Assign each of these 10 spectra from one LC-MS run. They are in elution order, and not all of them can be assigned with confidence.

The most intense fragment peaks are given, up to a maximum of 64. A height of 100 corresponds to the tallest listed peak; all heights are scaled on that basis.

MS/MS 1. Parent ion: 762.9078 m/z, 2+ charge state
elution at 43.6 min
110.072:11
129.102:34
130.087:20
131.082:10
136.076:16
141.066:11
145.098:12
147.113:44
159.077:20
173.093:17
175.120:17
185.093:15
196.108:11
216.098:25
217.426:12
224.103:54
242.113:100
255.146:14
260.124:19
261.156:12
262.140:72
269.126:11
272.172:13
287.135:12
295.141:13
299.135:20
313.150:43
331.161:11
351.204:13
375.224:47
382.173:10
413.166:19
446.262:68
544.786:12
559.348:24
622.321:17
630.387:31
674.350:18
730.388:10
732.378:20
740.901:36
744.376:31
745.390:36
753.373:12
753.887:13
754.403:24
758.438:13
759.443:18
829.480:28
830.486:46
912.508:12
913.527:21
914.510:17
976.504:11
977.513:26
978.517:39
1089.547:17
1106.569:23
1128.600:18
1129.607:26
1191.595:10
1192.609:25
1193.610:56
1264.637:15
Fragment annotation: none
Candidates: no reliable match
Measured neutral mass: 1523.801 Da

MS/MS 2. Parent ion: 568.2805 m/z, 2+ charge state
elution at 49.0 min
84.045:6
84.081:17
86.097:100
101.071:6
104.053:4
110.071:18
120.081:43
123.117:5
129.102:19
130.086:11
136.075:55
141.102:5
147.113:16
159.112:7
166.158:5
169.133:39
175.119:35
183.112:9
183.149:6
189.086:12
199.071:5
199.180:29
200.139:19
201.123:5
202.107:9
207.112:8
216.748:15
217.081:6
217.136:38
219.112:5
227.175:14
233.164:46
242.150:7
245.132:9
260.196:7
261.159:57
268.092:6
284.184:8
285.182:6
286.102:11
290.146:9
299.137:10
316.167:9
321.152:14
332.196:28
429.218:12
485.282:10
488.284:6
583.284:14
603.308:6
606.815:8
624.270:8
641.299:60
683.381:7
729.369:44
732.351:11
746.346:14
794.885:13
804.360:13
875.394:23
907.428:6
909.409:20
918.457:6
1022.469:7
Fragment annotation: immonium L/I 86.097; immonium H 110.071; immonium F 120.081; immonium Y 136.075; y1+ 175.119; DT-CO internal 189.086; DT-H2O internal 199.071; DT internal 217.081; FA internal 219.112; a2+ 233.164; b2+ 261.159; y5++ 321.152; b3+ 332.196; y3+ 429.218; y5-NH3+ 624.270; y5+ 641.299; y6+ 804.360; y7+ 875.394; y8+ 1022.469
Candidates:
- LFAYPDTH[+15.9949]R: favoured
Measured neutral mass: 1134.546 Da

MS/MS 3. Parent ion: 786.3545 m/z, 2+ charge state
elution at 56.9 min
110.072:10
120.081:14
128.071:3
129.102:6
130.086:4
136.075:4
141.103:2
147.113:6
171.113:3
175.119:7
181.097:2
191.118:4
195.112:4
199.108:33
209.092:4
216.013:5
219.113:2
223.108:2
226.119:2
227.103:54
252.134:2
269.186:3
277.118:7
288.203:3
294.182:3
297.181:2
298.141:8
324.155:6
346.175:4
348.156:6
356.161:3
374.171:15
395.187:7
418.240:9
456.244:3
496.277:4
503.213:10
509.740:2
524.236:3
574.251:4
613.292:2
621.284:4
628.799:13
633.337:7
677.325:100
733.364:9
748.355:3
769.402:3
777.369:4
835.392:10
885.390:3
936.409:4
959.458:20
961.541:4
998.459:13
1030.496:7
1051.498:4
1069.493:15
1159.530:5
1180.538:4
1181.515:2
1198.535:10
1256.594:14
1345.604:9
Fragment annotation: immonium H 110.072; immonium F 120.081; a1+ 128.071; y1-H2O+ 129.102; y1-NH3+ 130.086; immonium Y 136.075; y1+ 147.113; AF-CO internal 191.118; a2+ 199.108; b2-H2O+ 209.092; AF internal 219.113; b2+ 227.103; FE internal 277.118; y2+ 294.182; a3+ 346.175; AFE internal 348.156; b3-H2O+ 356.161; b3+ 374.171; y4+ 496.277; b4+ 503.213; b5+ 574.251; y5+ 633.337; y6+ 748.355; y7+ 835.392; y8+ 998.459; y9+ 1069.493; y10-NH3+ 1181.515; y10+ 1198.535; y11+ 1345.604
Candidates:
- [+26.0157]-EAFEAYSDHTTFK: probable
Measured neutral mass: 1570.694 Da

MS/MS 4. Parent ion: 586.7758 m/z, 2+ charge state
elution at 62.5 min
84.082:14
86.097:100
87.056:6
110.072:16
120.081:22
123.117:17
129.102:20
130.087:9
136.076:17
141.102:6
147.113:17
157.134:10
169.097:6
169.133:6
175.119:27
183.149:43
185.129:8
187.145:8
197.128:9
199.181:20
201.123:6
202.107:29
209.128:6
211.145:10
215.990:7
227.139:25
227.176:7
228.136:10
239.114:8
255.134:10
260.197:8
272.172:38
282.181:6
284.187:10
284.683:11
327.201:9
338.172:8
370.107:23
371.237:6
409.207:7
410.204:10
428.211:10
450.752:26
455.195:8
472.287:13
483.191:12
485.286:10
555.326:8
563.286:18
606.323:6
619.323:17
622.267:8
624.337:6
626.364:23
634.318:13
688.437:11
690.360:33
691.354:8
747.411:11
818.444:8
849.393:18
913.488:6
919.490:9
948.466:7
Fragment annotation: immonium L/I 86.097; y1+ 175.119; y2+ 272.172; PIA internal 282.181; b3+ 370.107; y3+ 371.237; y8++ 450.752; a4+ 455.195; y4+ 472.287; b4+ 483.191; y5-CH4SO+ 555.326; y5+ 619.323; y6-CH4SO+ 626.364; y6+ 690.360
Candidates:
- C[+39.9949]EPIAM[+15.9949]TVPR: favoured
Measured neutral mass: 1171.537 Da

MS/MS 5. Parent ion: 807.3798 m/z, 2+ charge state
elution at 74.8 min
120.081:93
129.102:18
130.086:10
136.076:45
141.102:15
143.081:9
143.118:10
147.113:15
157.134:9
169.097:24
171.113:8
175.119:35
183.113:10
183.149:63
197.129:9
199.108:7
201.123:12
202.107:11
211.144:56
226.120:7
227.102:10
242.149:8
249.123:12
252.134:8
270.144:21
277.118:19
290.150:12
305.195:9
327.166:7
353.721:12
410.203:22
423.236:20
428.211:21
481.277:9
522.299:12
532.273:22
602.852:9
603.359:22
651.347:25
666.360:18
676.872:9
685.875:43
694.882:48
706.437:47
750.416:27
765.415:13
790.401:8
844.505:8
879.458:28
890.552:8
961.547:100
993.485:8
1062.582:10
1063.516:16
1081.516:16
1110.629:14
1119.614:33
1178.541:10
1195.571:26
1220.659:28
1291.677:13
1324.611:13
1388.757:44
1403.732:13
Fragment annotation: immonium F 120.081; b2+ 143.081; y1+ 175.119; b3+ 290.150; y3+ 423.236; y4+ 522.299; y5+ 651.347; y6+ 750.416; y7+ 879.458; y8-H2O+ 1063.516; y9-NH3+ 1178.541; y9+ 1195.571; y10+ 1324.611
Candidates:
- AAFENW[+15.9949]EVEVTFR: favoured
Measured neutral mass: 1612.745 Da

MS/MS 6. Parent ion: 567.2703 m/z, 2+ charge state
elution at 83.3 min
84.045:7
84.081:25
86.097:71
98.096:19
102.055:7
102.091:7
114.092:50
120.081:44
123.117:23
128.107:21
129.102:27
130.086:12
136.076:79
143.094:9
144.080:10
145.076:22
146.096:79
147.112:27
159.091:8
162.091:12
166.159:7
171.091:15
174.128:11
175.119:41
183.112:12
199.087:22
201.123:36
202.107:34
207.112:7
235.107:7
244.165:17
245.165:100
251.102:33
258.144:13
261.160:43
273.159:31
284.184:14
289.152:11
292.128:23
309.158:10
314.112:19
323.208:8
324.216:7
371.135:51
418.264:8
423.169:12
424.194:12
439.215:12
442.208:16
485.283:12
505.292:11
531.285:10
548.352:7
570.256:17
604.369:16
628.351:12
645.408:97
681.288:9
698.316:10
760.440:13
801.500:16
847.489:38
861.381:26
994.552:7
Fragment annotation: immonium E-H2O 84.045; immonium K-NH3 84.081; a1+ 98.096; immonium E 102.055; immonium F 120.081; y1-H2O+ 129.102; y1-NH3+ 130.086; immonium Y 136.076; y1+ 147.112; a2+ 245.165; y2-H2O+ 258.144; b2+ 273.159; YQM internal 423.169; y3+ 439.215; y4+ 570.256; y5-NH3+ 681.288; y5+ 698.316; y6+ 861.381
Candidates:
- [+26.0157]-VFYQMYEK: favoured
Measured neutral mass: 1132.526 Da

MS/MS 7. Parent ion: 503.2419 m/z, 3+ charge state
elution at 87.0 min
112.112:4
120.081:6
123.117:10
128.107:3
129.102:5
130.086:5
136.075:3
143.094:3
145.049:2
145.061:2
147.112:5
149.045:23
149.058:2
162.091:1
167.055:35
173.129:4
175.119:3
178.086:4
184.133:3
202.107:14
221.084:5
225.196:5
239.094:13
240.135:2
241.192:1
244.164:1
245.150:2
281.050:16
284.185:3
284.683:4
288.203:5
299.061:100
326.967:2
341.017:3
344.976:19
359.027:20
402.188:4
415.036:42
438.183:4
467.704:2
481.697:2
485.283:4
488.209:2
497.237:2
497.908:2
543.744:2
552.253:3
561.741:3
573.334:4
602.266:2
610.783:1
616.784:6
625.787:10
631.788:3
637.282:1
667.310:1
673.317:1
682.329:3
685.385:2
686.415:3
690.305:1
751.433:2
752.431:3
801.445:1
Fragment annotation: immonium F 120.081; y1-H2O+ 129.102; y1-NH3+ 130.086; b2+ 145.061; y1+ 147.112; b3-H2O+ 240.135; precursor-H2O+++ 497.237; y10-NH3++ 543.744; y10++ 552.253; y11-H2O++ 616.784; y11++ 625.787; y12-H2O++ 673.317; y12++ 682.329
Candidates:
- GSIFAVFDSIQSAK and a calcium ion in place of two protons (+37.947 Da), position not fixed by the fragments: uncertain
Measured neutral mass: 1506.704 Da

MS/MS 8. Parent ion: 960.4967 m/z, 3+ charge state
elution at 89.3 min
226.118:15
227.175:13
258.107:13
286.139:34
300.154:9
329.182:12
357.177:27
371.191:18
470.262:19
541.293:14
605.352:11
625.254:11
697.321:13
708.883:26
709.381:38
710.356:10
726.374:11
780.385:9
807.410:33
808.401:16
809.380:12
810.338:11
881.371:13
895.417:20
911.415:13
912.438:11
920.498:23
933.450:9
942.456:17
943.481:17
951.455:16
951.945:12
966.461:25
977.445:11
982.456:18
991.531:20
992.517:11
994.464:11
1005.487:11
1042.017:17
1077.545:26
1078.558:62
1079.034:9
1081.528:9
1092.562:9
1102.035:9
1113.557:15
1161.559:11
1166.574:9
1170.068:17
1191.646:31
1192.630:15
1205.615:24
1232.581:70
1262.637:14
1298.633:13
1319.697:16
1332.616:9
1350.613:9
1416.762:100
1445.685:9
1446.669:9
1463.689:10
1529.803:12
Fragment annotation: PGA internal 226.118; ADA internal 258.107; b3+ 286.139; DAL internal 300.154; a4+ 329.182; b4+ 357.177; ADAL internal 371.191; b5+ 470.262; b6+ 541.293; y5+ 605.352; y14++ 708.883; y14++ 13C 709.381; b8+ 726.374; b9-NH3+ 780.385; y7+ 807.410; y8+ 920.498; y9+ 991.531; y20++ 1042.017; y21++ 1077.545; y10+ 1078.558; y23-NH3++ 1161.559; y23++ 1170.068; y11+ 1191.646; y24++ 1205.615; b27++ 1298.633; y13+ 1319.697; b14-H2O+ 1332.616; b14+ 1350.613; y14+ 1416.762; b15-H2O+ 1445.685; b15-NH3+ 1446.669; b15+ 1463.689
Candidates:
- VADALANAAGH[+15.9949]LDDLPGALSALSDLHAHK: favoured
Measured neutral mass: 2878.468 Da

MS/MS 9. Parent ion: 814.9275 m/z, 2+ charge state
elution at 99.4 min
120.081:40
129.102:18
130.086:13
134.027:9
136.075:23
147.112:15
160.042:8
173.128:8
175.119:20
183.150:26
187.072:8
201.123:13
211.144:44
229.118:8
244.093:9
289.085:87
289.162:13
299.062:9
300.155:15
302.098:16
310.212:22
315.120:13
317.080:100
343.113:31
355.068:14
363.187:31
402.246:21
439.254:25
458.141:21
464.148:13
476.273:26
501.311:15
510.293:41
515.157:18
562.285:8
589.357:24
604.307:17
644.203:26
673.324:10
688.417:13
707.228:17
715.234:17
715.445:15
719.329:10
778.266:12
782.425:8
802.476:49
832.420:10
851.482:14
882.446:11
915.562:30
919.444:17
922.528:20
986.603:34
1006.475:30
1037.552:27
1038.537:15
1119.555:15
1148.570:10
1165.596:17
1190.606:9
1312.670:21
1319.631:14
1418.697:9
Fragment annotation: y1+ 175.119; a2+ 183.150; b2+ 211.144; AVE internal 300.155; b3+ 310.212; b4+ 439.254; b5+ 510.293; y6+ 604.307; y7+ 719.329; y8+ 832.420; y9+ 919.444; y10+ 1006.475; y11+ 1119.555; y12+ 1190.606; y13+ 1319.631; y14+ 1418.697
Candidates:
- [+26.0157]-LAVEALSSLDGDLSGR: probable
Measured neutral mass: 1627.840 Da

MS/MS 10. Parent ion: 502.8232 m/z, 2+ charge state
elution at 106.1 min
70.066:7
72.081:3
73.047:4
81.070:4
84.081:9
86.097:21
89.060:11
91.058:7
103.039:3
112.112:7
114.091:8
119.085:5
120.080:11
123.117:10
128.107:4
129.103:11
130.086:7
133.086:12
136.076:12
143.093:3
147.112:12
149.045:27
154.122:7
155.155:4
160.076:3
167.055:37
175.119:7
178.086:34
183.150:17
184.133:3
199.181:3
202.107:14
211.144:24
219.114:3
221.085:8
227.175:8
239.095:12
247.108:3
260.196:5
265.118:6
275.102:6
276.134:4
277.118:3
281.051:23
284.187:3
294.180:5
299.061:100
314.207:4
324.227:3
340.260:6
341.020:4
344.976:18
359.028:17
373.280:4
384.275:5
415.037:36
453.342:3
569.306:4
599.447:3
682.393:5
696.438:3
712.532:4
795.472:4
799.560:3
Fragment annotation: immonium K-NH3 84.081; immonium L/I 86.097; y1-H2O+ 129.103; y1-NH3+ 130.086; immonium Y 136.076; y1+ 147.112; a1+ 178.086; y2+ 260.196; a2+ 265.118; b2-H2O+ 275.102; y3+ 373.280; y5+ 599.447; y6+ 712.532; y7+ 799.560
Candidates:
- [+42.0106]-YSLLLLLK: favoured
Measured neutral mass: 1003.632 Da

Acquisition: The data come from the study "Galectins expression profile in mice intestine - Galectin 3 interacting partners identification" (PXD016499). Sample organism: Mus musculus. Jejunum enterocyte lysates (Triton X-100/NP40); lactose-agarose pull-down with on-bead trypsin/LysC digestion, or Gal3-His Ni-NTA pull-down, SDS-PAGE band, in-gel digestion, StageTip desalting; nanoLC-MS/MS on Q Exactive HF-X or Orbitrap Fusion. Experimental condition: strain: C57BL/6; material: jejunum enterocytes. Digestion of the proteins employed trypsin. Fragmentation mode: HCD.